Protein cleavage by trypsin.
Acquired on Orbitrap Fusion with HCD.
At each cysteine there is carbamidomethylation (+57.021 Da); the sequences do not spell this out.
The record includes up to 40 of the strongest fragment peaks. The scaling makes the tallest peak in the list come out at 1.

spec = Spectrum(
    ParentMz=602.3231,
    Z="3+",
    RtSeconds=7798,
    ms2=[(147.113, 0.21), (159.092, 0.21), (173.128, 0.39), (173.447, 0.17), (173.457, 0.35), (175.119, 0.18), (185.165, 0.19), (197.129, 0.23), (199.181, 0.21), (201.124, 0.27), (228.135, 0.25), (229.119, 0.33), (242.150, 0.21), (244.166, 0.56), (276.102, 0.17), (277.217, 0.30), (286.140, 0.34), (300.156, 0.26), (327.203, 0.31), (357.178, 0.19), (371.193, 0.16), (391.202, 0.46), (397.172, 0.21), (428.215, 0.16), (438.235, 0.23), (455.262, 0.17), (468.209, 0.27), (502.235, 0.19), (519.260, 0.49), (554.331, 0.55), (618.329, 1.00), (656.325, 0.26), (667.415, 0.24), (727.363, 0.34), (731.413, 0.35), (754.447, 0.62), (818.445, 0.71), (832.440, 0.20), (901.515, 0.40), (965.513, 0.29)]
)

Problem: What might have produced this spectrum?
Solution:
* AAVEGLDALFSIVQM[Oxidation]PK - confident, 99%

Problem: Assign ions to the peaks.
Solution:
147.113	y1
173.128	int(SI-CO)
201.124	int(SI)
228.135	int(VQ)
229.119	int(VE)
242.150	b3
244.166	y2
276.102	int(QM[Oxidation])
286.140	int(VEG)
300.156	int(AVE)
327.203	y3-CH4SO
357.178	int(AVEG)
371.193	b4
391.202	y3
428.215	b5
455.262	y4-CH4SO
502.235	y4-NH3
519.260	y4
554.331	y5-CH4SO
618.329	y5
656.325	b7
667.415	y6-CH4SO
727.363	b8
731.413	y6
754.447	y7-CH4SO
818.445	y7
901.515	y8-CH4SO
965.513	y8

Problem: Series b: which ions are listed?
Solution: b3, b4, b5, b7 and b8.

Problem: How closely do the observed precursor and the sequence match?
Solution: theoretical_mz=602.3220; error=+1.9 ppm.

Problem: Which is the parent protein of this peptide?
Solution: N5-carboxyaminoimidazole ribonucleotide mutase (purE, D5RA31), residues 88 to 104.